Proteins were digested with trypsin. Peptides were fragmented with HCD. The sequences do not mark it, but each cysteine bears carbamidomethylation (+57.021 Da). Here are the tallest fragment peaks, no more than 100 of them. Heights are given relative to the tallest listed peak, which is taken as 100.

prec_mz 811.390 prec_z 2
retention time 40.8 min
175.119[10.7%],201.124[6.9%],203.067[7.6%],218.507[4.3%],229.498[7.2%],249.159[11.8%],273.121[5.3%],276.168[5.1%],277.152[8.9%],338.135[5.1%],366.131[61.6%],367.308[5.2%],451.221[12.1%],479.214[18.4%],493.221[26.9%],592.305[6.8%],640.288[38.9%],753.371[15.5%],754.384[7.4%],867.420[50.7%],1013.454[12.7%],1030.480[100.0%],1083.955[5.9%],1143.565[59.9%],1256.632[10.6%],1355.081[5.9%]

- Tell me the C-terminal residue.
  Arginine, symbol R.

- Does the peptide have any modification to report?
  No, none to report.

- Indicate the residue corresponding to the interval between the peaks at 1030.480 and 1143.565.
  gap=113.085; residue=leucine or isoleucine (L/I); residue mass=113.084

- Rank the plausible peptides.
  #1 SDYLLYNLFGCTR [99%]

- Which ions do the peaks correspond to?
  y(1) = 175.119; y(2) = 276.168; y(4) = 493.221; y(5) = 640.288; y(6) = 753.371; y(7) = 867.420; y(8) = 1030.480; y(9) = 1143.565; b(2) = 203.067; b(3) = 366.131; b(4) = 479.214; b(5) = 592.305; y(8)-NH3 = 1013.454; a(3) = 338.135; a(4) = 451.221